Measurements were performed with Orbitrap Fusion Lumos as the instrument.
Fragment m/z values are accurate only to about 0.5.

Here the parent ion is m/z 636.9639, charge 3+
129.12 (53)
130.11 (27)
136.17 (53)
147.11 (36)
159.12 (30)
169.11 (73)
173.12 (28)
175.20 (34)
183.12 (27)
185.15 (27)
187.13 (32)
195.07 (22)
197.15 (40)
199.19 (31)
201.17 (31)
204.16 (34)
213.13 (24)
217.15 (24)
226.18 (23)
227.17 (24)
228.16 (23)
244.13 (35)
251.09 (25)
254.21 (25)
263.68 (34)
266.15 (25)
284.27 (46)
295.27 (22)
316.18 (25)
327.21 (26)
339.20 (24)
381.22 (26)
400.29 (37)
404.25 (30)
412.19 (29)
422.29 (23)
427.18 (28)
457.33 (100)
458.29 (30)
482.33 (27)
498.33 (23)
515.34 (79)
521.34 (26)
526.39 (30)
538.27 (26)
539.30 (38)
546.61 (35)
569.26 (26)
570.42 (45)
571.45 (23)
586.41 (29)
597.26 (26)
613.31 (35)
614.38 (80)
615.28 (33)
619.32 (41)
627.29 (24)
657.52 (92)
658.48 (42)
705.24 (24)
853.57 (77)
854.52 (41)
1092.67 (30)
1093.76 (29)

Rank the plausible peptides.
MS(+79.97)DAQVQTDPVSIGPVGK [95%]

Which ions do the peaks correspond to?
129.12: y1-H2O; 147.11: y1; 201.17: b2-H3PO4; 204.16: y2; 316.18: b3-H3PO4; 400.29: y4; 427.18: y9^2+; 457.33: y5; 458.29: y5 M+1; 570.42: y6; 613.31: b5; 614.38: b6-H3PO4; 615.28: b6-H3PO4 M+1; 657.52: y7; 658.48: y7 M+1; 853.57: y9 or b16^2+